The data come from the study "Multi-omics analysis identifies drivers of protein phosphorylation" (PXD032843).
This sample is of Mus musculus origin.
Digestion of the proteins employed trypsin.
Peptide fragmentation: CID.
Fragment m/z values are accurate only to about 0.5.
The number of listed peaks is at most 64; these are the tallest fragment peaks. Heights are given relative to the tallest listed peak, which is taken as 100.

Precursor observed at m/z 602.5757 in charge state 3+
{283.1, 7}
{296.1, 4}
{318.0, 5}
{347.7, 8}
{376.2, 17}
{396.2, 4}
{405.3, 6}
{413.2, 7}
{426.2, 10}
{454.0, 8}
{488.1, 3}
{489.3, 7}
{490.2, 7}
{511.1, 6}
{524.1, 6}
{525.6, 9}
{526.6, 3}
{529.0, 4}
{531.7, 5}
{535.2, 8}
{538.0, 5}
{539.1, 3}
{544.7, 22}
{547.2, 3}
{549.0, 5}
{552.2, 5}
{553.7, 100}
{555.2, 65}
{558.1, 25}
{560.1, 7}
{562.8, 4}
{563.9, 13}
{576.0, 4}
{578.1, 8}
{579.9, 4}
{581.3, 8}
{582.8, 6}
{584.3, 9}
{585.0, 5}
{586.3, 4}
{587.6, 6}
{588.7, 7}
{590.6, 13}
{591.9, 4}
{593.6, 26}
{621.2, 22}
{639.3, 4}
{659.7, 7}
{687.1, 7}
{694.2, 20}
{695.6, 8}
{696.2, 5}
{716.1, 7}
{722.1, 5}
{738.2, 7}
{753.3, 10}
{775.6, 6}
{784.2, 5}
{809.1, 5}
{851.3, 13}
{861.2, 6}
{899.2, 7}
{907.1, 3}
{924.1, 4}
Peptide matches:
  [+229.1629]-EFDYDSPHGLDS[+79.9663]D: 98%
Mods: a TMT 6/10/11-plex tag on the N-terminus and phosphorylation on S12 | Molecular formula: C72[13C]4H106N16[15N]O32P | Theoretical neutral mass: 1804.7032 Da | Matched intensity: 13% | Backbone bonds with an ion: 3 of 12 | Measured neutral mass: 1804.705 Da
Identified fragments:
318.0  y3-H3PO4
454.0  y8²⁺
584.3  y10-H2O²⁺
593.6  y10²⁺
621.2  b3
753.3  b11²⁺